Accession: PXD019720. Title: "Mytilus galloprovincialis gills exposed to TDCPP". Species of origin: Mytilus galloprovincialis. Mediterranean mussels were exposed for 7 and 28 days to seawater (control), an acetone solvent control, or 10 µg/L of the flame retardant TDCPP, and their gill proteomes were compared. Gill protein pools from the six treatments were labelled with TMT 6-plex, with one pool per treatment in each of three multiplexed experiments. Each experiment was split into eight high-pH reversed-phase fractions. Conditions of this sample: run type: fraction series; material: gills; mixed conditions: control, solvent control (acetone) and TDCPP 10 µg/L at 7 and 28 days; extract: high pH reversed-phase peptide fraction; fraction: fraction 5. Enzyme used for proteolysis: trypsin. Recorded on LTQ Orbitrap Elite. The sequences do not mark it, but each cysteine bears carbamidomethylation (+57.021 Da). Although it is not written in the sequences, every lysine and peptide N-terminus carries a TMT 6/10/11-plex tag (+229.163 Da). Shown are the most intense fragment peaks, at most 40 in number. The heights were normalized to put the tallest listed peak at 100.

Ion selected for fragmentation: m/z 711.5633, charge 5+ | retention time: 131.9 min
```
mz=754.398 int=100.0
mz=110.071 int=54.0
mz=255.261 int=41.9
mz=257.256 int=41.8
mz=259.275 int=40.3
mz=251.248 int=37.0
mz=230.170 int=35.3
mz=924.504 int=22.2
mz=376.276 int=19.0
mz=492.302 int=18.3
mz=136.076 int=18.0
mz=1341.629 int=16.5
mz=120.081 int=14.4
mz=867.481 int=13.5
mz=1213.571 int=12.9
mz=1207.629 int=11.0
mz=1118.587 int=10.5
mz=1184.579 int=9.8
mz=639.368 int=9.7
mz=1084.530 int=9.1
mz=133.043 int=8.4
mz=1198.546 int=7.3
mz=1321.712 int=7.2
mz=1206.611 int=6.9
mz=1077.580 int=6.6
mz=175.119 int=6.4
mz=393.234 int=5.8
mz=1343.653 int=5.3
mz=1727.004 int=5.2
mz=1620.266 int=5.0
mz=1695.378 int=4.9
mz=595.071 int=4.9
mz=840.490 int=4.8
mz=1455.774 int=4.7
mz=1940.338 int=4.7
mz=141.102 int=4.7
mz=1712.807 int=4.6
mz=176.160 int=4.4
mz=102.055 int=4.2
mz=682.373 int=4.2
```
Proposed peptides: {"YVFDIGCEQHGEYIHIEQEKEDK": "confident, 99%"}
Modifications: only the fixed ones
Elemental formula: C150[13C]12H244N35[15N]3O49S
Monoisotopic mass: 3552.7804 Da
Bonds covered: 12 of 22
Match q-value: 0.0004
Source protein: Radial spoke head 1 homolog (MGAL_10B001811, A0A8B6D4J4)
Residues: 174-196
Observed mass: 3552.780 Da
Order taken from the database: H10-Y13, I14-I16, E17-D22
Explained peaks:
102.055,Imm-E
110.071,Imm-H
120.081,Imm-F
133.043,Imm-C(cam)
136.076,Imm-Y
230.170,cleaved tag
376.276,y1
393.234,b1
492.302,b2
639.368,b3
682.373,y7^2
754.398,b4
867.481,b5
924.504,b6
1084.530,b7
1213.571,b8
1341.629,b9
1727.004,y10